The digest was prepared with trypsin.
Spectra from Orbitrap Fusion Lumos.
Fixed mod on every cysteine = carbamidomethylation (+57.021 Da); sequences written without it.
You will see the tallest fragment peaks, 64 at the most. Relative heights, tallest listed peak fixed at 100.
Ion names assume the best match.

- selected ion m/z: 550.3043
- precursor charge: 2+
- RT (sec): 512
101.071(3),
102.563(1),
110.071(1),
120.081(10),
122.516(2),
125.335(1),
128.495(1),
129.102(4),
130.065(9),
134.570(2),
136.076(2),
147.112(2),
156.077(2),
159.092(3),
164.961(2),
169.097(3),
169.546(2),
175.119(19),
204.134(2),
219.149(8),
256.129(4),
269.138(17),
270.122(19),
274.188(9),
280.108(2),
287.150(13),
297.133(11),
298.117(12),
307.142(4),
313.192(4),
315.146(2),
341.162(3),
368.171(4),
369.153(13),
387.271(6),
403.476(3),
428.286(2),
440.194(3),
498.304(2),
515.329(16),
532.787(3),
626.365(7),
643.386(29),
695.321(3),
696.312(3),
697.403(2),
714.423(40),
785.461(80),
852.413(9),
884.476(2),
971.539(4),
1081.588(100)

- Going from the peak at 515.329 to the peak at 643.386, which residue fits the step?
  Spacing 128.057 -> glutamine (Q), residue mass 128.059.

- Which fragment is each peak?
  175.119 y1 +R
274.188 y2 +V
387.271 y3 +L
515.329 y4 +Q
643.386 y5 +Q
714.423 y6 +A
785.461 y7 +A
971.539 y8 +W
315.146 b2 +QW
498.304 y4-NH3
626.365 y5-NH3
697.403 y6-NH3
297.133 b2-H2O
298.117 b2-NH3
368.171 b3-H2O
369.153 b3-NH3
440.194 b4-NH3
695.321 b6-H2O
696.312 b6-NH3
101.071 a1
287.150 a2
159.092 W immonium

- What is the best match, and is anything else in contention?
  QWAAQQLVR, probability 99%

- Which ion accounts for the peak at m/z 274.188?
  The identity of the m/z 274.188 peak is y2: the last 2 residues (VR), charge 1+.

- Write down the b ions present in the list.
  b2.